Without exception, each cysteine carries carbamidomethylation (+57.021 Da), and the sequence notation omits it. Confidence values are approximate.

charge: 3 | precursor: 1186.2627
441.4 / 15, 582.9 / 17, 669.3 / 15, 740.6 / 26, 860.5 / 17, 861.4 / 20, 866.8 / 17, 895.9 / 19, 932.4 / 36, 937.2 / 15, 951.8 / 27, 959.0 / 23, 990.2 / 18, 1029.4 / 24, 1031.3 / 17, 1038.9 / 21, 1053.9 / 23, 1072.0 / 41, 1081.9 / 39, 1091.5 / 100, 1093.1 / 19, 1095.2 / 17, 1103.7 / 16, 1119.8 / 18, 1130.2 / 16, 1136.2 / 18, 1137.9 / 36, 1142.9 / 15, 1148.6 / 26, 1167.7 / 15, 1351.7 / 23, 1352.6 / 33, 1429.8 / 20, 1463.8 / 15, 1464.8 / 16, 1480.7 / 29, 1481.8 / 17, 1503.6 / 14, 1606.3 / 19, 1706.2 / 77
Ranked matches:
#1 VIGVGGGGGNAVNHMAATNIEGVEFICANTDAQALK with an M+1 precursor, probability 0.15
#2 VIGVGGGGGNAVN[Deamidated]HMAATNIEGVEFICANTDAQALK, probability 0.10
#3 VIGVGGGGGN[Deamidated]AVNHMAATNIEGVEFICANTDAQALK, probability 0.10
#4 VIGVGGGGGNAVNHMAATN[Deamidated]IEGVEFICANTDAQALK, probability 0.10
Fragment annotation for the leading candidate: y4-H2O = 441.4, y8 = 860.5, b20++ = 895.9, y10 = 1091.5, b25-H2O++ = 1167.7, y12 = 1351.7, y13-NH3 = 1463.8, y13-NH3 M+1 = 1464.8, y13 = 1480.7, y13 M+1 = 1481.8

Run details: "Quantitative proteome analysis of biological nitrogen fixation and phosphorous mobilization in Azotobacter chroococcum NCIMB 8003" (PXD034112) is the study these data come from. Digestion enzyme: trypsin. Acquisition details: instrument Orbitrap Fusion, fragmentation CID. Fragment m/z values are accurate only to about 0.5.